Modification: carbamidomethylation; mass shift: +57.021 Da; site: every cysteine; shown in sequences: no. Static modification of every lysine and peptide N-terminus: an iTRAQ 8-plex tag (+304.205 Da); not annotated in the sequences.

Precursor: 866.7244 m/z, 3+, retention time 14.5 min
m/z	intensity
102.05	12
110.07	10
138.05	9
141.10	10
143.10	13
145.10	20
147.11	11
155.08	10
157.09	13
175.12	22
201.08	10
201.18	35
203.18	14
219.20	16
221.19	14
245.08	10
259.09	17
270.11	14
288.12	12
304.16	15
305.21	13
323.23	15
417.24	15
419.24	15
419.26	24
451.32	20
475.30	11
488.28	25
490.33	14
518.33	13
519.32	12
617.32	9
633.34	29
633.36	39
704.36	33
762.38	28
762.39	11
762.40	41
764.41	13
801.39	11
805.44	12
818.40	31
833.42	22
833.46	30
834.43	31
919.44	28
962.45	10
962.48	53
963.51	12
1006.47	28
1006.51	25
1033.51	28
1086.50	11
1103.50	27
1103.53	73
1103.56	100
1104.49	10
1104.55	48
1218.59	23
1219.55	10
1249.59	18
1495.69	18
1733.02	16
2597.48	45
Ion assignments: 175.12 = y1; 304.16 = y2; 417.24 = y3; 488.28 = y4; 617.32 = y5; 704.36 = y6; 818.40 = y7; 919.44 = y8; 1006.47 = y9; 1103.53 = y10; 419.26 = b1; 518.33 = b2; 633.36 = b3; 762.39 = b4; 833.42 = b5; 962.48 = b6; 1033.51 = b7; 1249.59 = b9; 801.39 = y7-NH3; 1086.50 = y10-NH3; 490.33 = a2; 805.44 = a5; 288.12 = internal-ATD; 102.05 = Imm-E
Best match: NVDEAEATDMDPSTNSEAIER
Chance of being right: 99%
Molecular formula: C97[13C]7H168N29[15N]O45S; Monoisotopic mass: 2597.1706 Da; Intensity explained: 40%; Backbone bonds with an ion: 18 of 20; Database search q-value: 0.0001; Stretches of unproven order: T8-D9, M10-D11

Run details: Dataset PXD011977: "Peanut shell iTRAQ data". The origin of the sample is Arachis hypogaea. Protein digestion was performed with trypsin. The mass spectrometer was TripleTOF 5600.